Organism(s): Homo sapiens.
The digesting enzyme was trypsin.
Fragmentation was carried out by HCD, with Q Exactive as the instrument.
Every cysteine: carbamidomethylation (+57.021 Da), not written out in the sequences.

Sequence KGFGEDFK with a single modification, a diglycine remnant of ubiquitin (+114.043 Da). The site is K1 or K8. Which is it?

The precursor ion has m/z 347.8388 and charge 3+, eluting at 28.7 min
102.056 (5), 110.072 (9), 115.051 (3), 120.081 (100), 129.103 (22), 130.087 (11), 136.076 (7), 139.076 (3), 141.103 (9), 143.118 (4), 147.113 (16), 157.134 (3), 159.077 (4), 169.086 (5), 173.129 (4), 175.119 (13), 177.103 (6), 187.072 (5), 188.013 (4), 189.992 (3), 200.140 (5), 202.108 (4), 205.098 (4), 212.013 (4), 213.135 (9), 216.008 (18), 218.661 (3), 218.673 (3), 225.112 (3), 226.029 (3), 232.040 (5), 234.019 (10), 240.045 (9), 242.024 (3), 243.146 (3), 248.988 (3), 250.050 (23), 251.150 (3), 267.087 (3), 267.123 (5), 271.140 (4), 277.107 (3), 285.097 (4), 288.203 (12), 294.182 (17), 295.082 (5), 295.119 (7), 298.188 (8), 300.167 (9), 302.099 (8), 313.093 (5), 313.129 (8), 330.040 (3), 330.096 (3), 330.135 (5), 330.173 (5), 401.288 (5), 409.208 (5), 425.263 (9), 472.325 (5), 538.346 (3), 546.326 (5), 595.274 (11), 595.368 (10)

The modification is placed on K1, which gives K(gg)GFGEDFK. Fits K1, not K8: y1 at 147.113, y2 at 294.182 and y5 at 595.274.

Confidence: 99%
Peak annotations:
102.056: imm. E
120.081: imm. F
129.103: y1-H2O
130.087: y1-NH3
147.113: y1
294.182: y2
300.167: b2
302.099: int GED
409.208: y3
595.274: y5